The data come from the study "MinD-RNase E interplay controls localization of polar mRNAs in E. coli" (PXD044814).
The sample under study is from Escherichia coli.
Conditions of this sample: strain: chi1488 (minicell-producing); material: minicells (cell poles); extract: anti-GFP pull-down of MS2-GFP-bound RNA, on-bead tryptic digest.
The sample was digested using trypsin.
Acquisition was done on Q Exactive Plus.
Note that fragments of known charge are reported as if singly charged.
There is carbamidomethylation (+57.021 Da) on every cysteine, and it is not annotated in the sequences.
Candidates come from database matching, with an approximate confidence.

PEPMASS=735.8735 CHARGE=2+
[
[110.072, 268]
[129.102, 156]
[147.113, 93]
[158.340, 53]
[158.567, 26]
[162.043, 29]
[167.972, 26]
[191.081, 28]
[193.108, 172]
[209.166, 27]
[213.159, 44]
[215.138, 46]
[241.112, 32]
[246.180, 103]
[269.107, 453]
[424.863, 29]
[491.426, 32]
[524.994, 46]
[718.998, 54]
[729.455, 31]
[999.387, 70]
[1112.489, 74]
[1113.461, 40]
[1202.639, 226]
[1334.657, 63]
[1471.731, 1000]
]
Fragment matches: y1 at 147.113, y2 at 246.180, y7 at 729.455, y11 at 1202.639, b2 at 269.107, b9 at 999.387, b10 at 1112.489, y1-H2O at 129.102, a2 at 241.112, int(IV) at 213.159, immonium H at 110.072
Peptide: HMGWTEAADLIVK
Reliability: near certain
Theoretical neutral mass: 1469.7337 Da
Error: -0.8 ppm
Intensity explained: 48%
Bond coverage: 6 of 12
Protein match: Isocitrate dehydrogenase [NADP] (icd, P08200)
Protein positions: 366-378
Observed mass: 1469.732 Da
Residues whose order the peaks leave open: H1-M2, G3-E6, A7-D9